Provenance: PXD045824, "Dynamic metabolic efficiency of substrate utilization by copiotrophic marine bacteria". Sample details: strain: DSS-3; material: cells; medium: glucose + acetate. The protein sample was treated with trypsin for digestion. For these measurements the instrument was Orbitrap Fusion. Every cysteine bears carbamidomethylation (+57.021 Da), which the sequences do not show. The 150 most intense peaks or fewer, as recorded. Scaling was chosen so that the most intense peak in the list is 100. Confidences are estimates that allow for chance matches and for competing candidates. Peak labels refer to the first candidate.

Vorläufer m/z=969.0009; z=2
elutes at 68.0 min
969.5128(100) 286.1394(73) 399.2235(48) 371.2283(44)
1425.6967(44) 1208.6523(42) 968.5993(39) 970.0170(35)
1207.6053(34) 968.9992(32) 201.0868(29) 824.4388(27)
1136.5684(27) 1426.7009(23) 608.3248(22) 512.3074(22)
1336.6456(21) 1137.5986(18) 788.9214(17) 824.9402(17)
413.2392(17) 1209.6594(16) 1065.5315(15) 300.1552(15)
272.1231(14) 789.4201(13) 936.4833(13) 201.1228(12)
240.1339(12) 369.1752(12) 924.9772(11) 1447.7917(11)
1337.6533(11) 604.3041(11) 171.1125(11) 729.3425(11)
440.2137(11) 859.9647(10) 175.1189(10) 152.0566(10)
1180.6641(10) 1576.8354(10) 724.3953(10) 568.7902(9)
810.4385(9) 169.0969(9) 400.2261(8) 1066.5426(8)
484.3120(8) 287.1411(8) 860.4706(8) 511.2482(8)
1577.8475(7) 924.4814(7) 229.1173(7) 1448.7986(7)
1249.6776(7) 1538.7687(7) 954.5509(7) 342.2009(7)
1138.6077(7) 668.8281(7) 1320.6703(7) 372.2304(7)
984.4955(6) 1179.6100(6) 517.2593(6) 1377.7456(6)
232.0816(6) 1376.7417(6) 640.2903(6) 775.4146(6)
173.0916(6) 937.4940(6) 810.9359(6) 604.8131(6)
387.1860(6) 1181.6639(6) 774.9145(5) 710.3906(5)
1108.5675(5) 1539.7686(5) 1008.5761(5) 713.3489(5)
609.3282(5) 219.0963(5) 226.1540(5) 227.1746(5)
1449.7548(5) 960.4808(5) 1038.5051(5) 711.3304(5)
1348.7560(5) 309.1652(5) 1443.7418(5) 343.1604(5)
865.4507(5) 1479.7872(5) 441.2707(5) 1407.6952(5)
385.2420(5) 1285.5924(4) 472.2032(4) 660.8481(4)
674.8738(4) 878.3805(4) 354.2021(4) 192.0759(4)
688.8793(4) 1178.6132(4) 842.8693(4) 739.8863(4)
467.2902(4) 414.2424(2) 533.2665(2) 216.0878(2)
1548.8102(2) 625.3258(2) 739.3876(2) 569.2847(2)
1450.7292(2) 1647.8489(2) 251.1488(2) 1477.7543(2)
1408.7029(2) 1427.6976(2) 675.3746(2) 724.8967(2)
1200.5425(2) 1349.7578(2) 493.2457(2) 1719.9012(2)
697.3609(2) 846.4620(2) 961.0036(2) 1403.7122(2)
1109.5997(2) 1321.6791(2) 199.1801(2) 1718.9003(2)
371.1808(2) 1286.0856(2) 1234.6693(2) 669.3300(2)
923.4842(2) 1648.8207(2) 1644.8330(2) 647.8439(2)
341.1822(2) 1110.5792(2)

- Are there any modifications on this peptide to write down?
  No, none.

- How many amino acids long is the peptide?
  A total of 19 residues.

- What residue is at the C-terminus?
  A (alanine).

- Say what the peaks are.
  219.0963: y2 +EA; 729.3425: y8; 1200.5425: y12; 1425.6967: y14 +PK; 713.3489: y14^2; 1538.7687: y15 +L; 171.1125: b2 +VA; 286.1394: b3 +D; 399.2235: b4 +I; 512.3074: b5 +L; 1008.5761: b9; 1208.6523: b11 +EA; 1376.7417: b13 +PA; 688.8793: b13^2; 1447.7917: b14 +A; 724.3953: b14^2; 1576.8354: b15 +E; 788.9214: b15^2; 1647.8489: b16 +A; 824.4388: b16^2; 1718.9003: b17 +A; 859.9647: b17^2; 924.4814: b18^2 +E; 201.0868: y2-18; 272.1231: y3-18; 343.1604: y4-18; 472.2032: y5-18; 711.3304: y8-18; 1407.6952: y14-18; 371.2283: a4; 484.3120: a5; 1180.6641: a11; 1348.7560: a13; 960.4808: p-17^2; 968.9992: p^2; 169.0969: AP internal; 199.1801: IL-28 internal; 201.1228: DI-28 internal; 226.1540: PK internal; 227.1746: IL internal; 229.1173: DI internal; 240.1339: APA internal; 300.1552: ADI internal; 342.2009: DIL internal; 369.1752: EAPA internal; 413.2392: ADIL internal; 440.2137: PAAEA internal; 511.2482: PAAEAA internal; 697.3609: PKRDEA internal; 287.1411: b3 iso1; 372.2304: a4 iso1; 400.2261: b4 iso1; 414.2424: ADIL internal iso1; 724.8967: b14^2 iso1; 789.4201: b15^2 iso1; 824.9402: b16^2 iso1; 860.4706: b17^2 iso1; 924.9772: b18^2 iso1; 1181.6639: a11 iso1; 1209.6594: b11 iso1; 1349.7578: a13 iso1; 1377.7456: b13 iso1; 1408.7029: y14-18 iso1; 1426.7009: y14 iso1; 1427.6976: y14 iso2; 1448.7986: b14 iso1; 1539.7686: y15 iso1; 1577.8475: b15 iso1; 1719.9012: b17 iso1

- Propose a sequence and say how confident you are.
    VADILPKRDEAPAAEAAEA, 0.99

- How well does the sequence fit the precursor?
  Theoretical m/z = 969.0024, thus error = -1.5 ppm.

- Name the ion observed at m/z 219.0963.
  The peak at m/z 219.0963 belongs to y2, i.e. the last 2 residues (EA), charge 1+.

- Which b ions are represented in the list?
  b2, b3, b4, b5, b9, b11, b13, b14, b15, b16, b17 and b18.